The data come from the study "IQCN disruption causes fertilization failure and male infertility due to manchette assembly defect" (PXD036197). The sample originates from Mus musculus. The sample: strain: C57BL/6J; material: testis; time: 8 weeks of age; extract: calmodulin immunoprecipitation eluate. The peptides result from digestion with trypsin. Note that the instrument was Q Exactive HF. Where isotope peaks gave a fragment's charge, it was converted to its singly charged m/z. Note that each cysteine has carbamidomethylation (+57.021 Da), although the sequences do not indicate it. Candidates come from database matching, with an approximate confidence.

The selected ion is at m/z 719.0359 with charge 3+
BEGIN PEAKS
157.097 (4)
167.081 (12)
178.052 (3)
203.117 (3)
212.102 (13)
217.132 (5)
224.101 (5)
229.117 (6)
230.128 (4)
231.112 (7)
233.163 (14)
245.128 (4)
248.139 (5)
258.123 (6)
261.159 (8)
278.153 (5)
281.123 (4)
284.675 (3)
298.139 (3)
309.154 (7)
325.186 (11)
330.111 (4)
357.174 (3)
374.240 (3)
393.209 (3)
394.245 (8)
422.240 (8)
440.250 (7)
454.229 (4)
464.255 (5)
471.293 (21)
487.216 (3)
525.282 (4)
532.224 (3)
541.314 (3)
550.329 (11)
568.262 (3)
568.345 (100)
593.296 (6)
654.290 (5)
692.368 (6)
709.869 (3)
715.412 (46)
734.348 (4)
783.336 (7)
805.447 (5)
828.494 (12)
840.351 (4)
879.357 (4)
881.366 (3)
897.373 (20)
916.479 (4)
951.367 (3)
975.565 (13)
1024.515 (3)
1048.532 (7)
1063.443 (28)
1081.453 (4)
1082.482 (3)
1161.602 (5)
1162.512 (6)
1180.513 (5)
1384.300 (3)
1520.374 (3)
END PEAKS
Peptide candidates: {"CPAPN(+0.98)LEGGPSVFIFPPNIK": "60%"}
Interpreted peaks: 212.102 is internal PN, 217.132 is internal FP-CO, 229.117 is internal N(+0.98)L, 233.163 is internal FI-CO, 245.128 is internal FP, 261.159 is internal FI, 284.675 is y5++, 309.154 is internal PPN, 325.186 is internal PNI, 357.174 is internal LEGG, 374.240 is y3, 422.240 is internal PPNI, 471.293 is y4, 568.345 is y5, 654.290 is b6, 715.412 is y6, 783.336 is b7, 828.494 is y7, 840.351 is b8, 879.357 is b9-H2O, 897.373 is b9, 975.565 is y8, 1063.443 is b11-H2O, 1081.453 is b11, 1162.512 is b12-H2O, 1180.513 is b12